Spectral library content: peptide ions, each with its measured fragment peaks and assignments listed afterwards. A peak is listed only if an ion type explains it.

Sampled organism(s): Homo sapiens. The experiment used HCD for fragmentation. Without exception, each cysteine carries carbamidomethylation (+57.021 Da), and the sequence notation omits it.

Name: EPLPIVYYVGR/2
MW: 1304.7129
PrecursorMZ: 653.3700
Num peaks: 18
136.077 22 immonium Y
175.120 5 y1
199.109 18 a2
209.093 6 b2-18
227.104 7 b2
232.141 5 y2
310.213 6 int(PIV)
331.207 5 y3
419.231 6 b4-18
483.776 18 y8^2
484.277 21 y8^2+i
494.276 27 y4
657.338 57 y5
756.408 100 y6
869.488 18 y7
966.544 82 y8
1079.639 7 y9
1080.640 7 y9+i
Confidence: 0.90

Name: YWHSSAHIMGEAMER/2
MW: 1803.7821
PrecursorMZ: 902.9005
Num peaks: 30
159.092 18 immonium W
175.119 31 y1
225.098 26 int(HS)
322.153 14 a2
324.146 7 int(WH)
435.197 7 y3
487.209 66 b3
506.244 21 y4
574.241 17 b4
692.305 28 y6
714.298 17 b6-18
719.316 26 y13-18^2
719.823 34 y13-18^2+i
728.324 99 y13^2
728.827 100 y13^2+i
732.310 24 b6
821.373 13 y14^2
821.868 22 y14^2+i
823.342 73 y7
869.363 19 b7
893.893 22 parent-18^2
936.426 37 y8
982.453 23 b8
1073.488 58 y9
1144.522 36 y10
1231.557 51 y11
1300.576 7 y12-18
1301.570 7 y12-17
1318.586 84 y12
1455.633 30 y13
Confidence: 0.99

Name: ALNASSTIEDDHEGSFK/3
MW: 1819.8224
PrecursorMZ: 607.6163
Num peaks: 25
129.102 26 y1-18
130.087 6 y1-17
147.113 24 y1
157.133 100 a2
158.093 11 int(NA-28)
185.128 34 b2
186.087 29 int(NA)
187.144 7 int(TI-28)
215.140 6 int(TI)
299.173 7 b3
438.236 19 y4
567.274 8 y5
588.763 18 y10^2
639.282 21 y11^2
682.801 21 y12^2
704.329 11 y6
717.315 7 y13-18^2
726.315 21 y13^2
726.819 26 y13^2+i
761.841 9 y14^2
818.854 10 y15^2
819.361 24 y7
934.395 16 y8
1063.439 46 y9
1176.523 19 y10
Confidence: 0.99

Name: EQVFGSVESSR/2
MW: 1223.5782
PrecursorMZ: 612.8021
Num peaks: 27
120.082 17 immonium F
175.120 7 y1
177.103 2 int(FG-28)
205.098 3 int(FG)
219.150 7 int(VF-28)
240.099 61 b2-18
241.081 7 b2-17
247.146 3 int(VF)
258.110 45 b2
262.152 3 y2
292.131 2 int(FGS)
339.168 38 b3-18
349.185 14 y3
357.179 11 b3
425.708 3 y8-18^2
434.714 4 y8^2
478.229 17 y4
486.240 6 b4-18
539.271 2 y10-18^2
543.260 3 b5-18
577.297 14 y5
664.330 20 y6
703.338 6 y7-18
721.351 100 y7
850.411 6 y8-18
868.420 98 y8
967.490 48 y9
Confidence: 0.99

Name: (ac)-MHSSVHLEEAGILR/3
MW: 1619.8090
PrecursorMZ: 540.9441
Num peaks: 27
110.072 100 immonium H
146.064 11 a1
175.119 18 y1
242.151 5 int(AGI)
288.205 5 y2
311.118 30 b2
361.159 13 b6^2
398.151 15 b3
411.200 12 int(HSSV)
417.701 4 b7^2
437.252 11 int(SVHL)
458.311 36 y4
467.172 5 b4-18
482.230 5 b8^2
483.263 5 y13^3
483.598 5 y13^3+i
510.283 16 y9-18^2
519.294 5 y9^2
529.347 48 y5
566.241 37 b5-18
584.255 15 b5
655.861 11 y12^2
658.392 55 y6
721.310 27 b6
769.429 8 y7-18
787.435 68 y7
900.517 30 y8
Confidence: 0.99

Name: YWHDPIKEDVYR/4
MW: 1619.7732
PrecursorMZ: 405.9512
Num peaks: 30
136.076 100 immonium Y
158.092 3 y1-17
159.092 17 immonium W
175.119 15 y1
183.149 24 int(PI-28)
211.144 11 int(PI)
244.108 3 b3^2
253.092 18 int(HD)
301.621 20 b4^2
321.156 7 y2-17
324.145 15 int(WH)
338.182 38 y2
340.521 6 y8^3
424.550 3 y10^3
424.887 3 y10^3+i
437.252 16 y3
439.171 17 int(WHD)
486.578 6 y11^3
487.210 7 b3
510.280 27 y8^2
552.278 20 y4
567.794 7 y9^2
583.310 2 int(PIKED)
602.233 3 b4
636.324 7 y10^2
663.305 3 y5-18
681.319 36 y5
809.414 33 y6
922.504 3 y7
1019.547 6 y8
Confidence: 0.99